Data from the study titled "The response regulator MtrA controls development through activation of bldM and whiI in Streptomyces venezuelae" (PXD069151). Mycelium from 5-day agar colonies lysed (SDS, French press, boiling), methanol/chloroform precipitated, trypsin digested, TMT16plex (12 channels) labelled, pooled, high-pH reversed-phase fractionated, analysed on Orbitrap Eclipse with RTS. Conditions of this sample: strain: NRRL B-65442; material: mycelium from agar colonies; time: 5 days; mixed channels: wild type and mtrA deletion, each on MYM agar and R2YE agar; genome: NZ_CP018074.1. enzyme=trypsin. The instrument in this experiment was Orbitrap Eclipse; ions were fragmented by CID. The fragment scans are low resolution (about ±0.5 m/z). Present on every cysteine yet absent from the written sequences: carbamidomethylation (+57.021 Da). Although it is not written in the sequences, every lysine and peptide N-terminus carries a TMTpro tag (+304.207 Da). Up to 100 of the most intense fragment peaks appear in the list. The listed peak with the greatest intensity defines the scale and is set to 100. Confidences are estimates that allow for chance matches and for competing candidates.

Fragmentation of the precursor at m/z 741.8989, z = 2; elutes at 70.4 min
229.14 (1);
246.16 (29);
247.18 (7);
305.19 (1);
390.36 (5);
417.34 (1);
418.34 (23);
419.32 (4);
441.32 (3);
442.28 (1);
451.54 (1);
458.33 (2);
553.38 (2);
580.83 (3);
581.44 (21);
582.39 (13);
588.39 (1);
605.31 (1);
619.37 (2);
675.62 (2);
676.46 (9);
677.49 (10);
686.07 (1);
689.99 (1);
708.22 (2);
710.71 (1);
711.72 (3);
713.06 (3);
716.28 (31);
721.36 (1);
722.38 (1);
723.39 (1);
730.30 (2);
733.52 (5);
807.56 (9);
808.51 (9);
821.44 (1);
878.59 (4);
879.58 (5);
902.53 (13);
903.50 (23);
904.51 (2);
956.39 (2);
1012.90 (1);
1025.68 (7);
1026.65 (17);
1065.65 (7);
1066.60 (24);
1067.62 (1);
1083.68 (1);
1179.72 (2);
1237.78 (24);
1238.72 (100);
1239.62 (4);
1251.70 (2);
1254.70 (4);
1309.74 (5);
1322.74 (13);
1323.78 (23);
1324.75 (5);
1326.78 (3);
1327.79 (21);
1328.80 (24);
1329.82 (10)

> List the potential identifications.
LYPEAFPDAR
Confidence in the match: 99%

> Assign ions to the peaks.
246.16 is y2; 458.33 is y4; 676.46 is y6; 902.53 is y8; 1065.65 is y9; 418.34 is b1; 581.44 is b2; 807.56 is b4; 878.59 is b5; 1025.68 is b6; 1237.78 is b8; 441.32 is y4-NH3; 390.36 is a1; 553.38 is a2; 419.32 is b1 isotope

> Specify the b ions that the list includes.
b1, b2, b4, b5, b6 and b8.

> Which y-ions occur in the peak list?
y2, y4, y6, y8 and y9.